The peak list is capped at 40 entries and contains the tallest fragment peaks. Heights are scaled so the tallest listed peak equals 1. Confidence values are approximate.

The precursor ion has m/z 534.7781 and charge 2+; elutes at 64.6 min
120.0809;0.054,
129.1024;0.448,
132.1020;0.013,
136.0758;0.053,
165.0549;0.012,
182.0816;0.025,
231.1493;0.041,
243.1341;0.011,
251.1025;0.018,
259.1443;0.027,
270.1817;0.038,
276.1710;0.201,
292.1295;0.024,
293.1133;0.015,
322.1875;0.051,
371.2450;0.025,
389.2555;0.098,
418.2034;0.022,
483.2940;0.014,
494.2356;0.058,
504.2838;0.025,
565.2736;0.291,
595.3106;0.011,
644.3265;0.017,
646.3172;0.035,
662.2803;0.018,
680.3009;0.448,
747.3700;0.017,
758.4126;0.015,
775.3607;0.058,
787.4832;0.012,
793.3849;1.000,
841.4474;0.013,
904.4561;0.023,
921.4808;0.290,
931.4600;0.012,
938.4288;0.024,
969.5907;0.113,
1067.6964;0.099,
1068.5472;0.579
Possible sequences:
1) FKIDAGDRF | near certain, 99%
Molecular formula: C49H73N13O14; Precursor mass error: +1.5 ppm; Explained intensity: 73%; Protein match: PDZ and LIM domain protein 7 (PDLIM7, Q9NR12); Protein's organism: Homo sapiens; Observed mass: 1067.542 Da
Matched peaks:
- y2, 322.19
- y4, 494.24
- y5, 565.27
- y6, 680.30
- y7, 793.38
- y8, 921.48
- b2, 276.17
- b3, 389.26
- b4, 504.28
- b7, 747.37
- y8-17, 904.46
- b2-17, 259.14
- b3-18, 371.25
- p, 1068.55
- imm(F), 120.08

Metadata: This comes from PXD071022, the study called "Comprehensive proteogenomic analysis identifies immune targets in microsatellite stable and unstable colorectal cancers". Sampled organism(s): Homo sapiens. The sample: material: primary tumor tissue (colon); clinical group: colorectal adenocarcinoma; extract: HLA class I peptides (W6/32 immunoprecipitation). No protease step here; the peptides were measured undigested. The mass spectrometer was Orbitrap Ascend.